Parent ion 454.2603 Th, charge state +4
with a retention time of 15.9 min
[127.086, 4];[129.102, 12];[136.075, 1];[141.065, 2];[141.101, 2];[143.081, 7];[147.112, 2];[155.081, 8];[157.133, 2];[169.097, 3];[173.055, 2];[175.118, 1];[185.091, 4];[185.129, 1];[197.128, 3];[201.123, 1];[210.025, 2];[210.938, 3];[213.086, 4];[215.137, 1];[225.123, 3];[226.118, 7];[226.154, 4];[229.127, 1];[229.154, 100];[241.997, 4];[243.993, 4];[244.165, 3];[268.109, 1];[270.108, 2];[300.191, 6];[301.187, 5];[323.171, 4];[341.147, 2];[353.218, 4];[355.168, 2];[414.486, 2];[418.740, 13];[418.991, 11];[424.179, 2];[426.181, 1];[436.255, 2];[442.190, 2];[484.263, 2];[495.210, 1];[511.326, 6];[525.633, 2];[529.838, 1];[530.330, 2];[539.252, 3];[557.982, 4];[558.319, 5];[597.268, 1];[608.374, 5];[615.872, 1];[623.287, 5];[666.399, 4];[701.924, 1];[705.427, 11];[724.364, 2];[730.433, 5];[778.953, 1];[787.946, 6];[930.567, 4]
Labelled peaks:
129.102: y1-H2O
143.081: b2
147.112: y1
226.154: y2-H2O
244.165: y2
270.108: int. PDG
301.187: y3
341.147: int. APDG
353.218: y7++
418.740: y17++++
418.991: y17++++ iso1
442.190: int. PDGAT
511.326: y5
525.633: y16+++
529.838: y10++
557.982: y17+++
558.319: y17+++ iso1
608.374: y6
666.399: y13++
701.924: y14++
705.427: y7
730.433: y15++
787.946: y16++
930.567: y9
Possible identities: {"AAPDGATATKPKPPPIGPK": "99%"}
Modifications: none | Chemical formula: C82H136N22O24 | Intensity explained: 37% | Bond coverage: 13 of 18 | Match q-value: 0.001 | Specificity: one end was not made by the enzyme | Residues whose order the peaks leave open: T7-T9, P11-K12, P15-I16

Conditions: The sample originates from Arabidopsis thaliana. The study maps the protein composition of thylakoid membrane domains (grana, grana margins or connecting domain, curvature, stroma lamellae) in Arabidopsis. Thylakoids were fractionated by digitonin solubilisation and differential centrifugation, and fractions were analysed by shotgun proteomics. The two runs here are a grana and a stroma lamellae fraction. Sample conditions: strain: Col-0; genotype: wild type; material: thylakoid grana fraction. Cleavage enzyme: trypsin. Spectra from Q Exactive, fragmentation method HCD.